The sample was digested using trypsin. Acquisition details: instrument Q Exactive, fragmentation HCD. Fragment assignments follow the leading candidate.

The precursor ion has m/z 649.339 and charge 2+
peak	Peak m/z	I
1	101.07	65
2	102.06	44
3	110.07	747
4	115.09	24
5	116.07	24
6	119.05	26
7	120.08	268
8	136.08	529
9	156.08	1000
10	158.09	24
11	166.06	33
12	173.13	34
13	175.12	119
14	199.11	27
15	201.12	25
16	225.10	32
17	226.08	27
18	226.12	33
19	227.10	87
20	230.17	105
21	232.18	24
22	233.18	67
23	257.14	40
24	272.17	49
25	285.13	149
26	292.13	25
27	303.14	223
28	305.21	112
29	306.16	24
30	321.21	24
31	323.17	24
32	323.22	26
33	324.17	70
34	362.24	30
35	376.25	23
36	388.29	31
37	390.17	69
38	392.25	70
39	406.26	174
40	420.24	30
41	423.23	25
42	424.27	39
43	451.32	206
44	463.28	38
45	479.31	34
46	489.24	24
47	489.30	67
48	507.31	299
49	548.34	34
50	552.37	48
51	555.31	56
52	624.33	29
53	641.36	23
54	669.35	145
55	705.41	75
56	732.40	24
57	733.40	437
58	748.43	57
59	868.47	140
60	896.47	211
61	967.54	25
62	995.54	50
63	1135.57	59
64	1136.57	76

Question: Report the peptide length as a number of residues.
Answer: Residue count: 8.

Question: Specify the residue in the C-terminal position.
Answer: Histidine, written H.

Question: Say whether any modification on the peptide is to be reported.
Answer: Yes, it has a TMTpro tag on the N-terminus.

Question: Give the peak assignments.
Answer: y1 +H (156.08); y2 +F (303.14); b1 +(+304.21)-T (406.26); b2 +T (507.31); b4 +PE (733.40); b5 +Y (896.47); b6 +V (995.54); y2-H2O (285.13); b2-H2O (489.30); a2 (479.31); a4 (705.41); a5 (868.47); a6 (967.54); int TP (199.11); int PE (227.10); int PEY (390.17); int PEYV (489.24); imm. E (102.06); imm. H (110.07); imm. F (120.08); imm. Y (136.08); intact tag (305.21)

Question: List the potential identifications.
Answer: {"(+304.21)-TTPEYVFH": "high"}

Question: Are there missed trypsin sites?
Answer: None present.

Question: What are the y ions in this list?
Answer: y1 and y2.

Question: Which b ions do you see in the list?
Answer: b1, b2, b4, b5 and b6.